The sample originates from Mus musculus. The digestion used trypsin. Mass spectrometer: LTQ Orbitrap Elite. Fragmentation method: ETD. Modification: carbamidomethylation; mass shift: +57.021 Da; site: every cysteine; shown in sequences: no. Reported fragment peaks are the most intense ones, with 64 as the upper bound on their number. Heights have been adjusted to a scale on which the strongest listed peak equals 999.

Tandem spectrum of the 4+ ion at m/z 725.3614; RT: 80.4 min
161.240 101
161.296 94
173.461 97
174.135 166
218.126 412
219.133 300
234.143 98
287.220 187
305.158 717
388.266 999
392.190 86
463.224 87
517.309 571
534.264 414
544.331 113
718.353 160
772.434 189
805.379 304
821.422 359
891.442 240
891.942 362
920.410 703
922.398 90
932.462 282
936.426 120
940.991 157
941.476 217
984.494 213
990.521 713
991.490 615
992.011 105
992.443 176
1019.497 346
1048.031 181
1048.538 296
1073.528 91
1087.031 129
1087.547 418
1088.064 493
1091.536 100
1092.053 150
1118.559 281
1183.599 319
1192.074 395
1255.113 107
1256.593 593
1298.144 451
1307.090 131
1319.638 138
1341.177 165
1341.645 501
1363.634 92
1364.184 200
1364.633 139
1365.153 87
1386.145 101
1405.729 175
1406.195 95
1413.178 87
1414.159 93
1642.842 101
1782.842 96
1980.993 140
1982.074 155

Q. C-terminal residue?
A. K (lysine).

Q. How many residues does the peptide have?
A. It has 29 residues.

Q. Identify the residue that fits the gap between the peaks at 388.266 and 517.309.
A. gap=129.043; residue=glutamate (E); residue mass=129.043

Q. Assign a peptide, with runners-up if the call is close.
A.
#1 RLTEAPSCSVSISHVGPIADSSPAASSSK, high

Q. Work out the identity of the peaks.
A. {"174.135": "c1", "218.126": "z2", "219.133": "z2+1", "234.143": "y2", "287.220": "c2", "305.158": "z3", "388.266": "c3", "392.190": "z4", "463.224": "z5", "517.309": "c4", "534.264": "z6", "718.353": "z8", "772.434": "c7", "805.379": "z9", "821.422": "c15^2", "891.442": "z19^2", "891.942": "z19^2 M+1", "920.410": "z10", "932.462": "c8", "936.426": "y10", "940.991": "z20^2", "984.494": "z21^2", "990.521": "c19^2", "1019.497": "c9", "1048.031": "c20^2", "1048.538": "c20^2 M+1", "1091.536": "c21^2", "1118.559": "c10", "1183.599": "c23^2", "1192.074": "z25^2", "1256.593": "z26^2", "1298.144": "c26^2", "1341.645": "c27^2", "1405.729": "c13"}

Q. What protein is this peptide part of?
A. PHD finger protein 24 (Phf24, Q80TL4), residues 327 to 355.

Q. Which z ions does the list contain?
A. z2, z3, z4, z5, z6, z8, z9, z10, z19, z20, z21, z25 and z26.

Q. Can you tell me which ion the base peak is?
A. The ion observed at m/z 388.266 is c3. It represents the first 3 residues (RLT), charge 1+.